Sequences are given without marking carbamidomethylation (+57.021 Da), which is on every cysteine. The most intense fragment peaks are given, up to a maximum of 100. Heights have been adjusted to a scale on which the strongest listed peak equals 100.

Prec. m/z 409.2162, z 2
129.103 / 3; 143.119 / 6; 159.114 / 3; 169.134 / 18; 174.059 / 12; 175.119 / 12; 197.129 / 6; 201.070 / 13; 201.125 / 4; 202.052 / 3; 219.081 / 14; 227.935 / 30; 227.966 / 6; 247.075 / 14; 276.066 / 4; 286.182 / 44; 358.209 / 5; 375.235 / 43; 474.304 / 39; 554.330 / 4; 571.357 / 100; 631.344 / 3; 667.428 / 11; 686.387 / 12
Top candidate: MDPVSLR
P(correct): 0.99
Modified residues: none
Theoretical neutral mass: 816.4164 Da
Precursor mass error: +1.8 ppm
Matched intensity: 77%
Cleavages seen: 5 of 6
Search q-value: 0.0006
From protein: G protein-regulated inducer of neurite outgrowth 1 isoform X1 (Gprin1, A0AAX6NT99)
Protein positions: 421-427
Measured neutral mass: 816.418 Da
Residues whose order the peaks leave open: S5-L6
Annotated peaks: 169.134 int PV-CO, 175.119 y1, 197.129 int PV, 201.125 int SL, 219.081 a2, 247.075 b2, 286.182 y5(2+), 358.209 y3-NH3, 375.235 y3, 474.304 y4, 554.330 y5-NH3, 571.357 y5, 686.387 y6

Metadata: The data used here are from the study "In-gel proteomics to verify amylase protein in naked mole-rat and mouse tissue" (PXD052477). The study covers Mus musculus and Heterocephalus glaber. The sample: extract: in-gel tryptic digest. Digestion enzyme: trypsin. Instrument used: Orbitrap Exploris 480. Fragmentation used: HCD.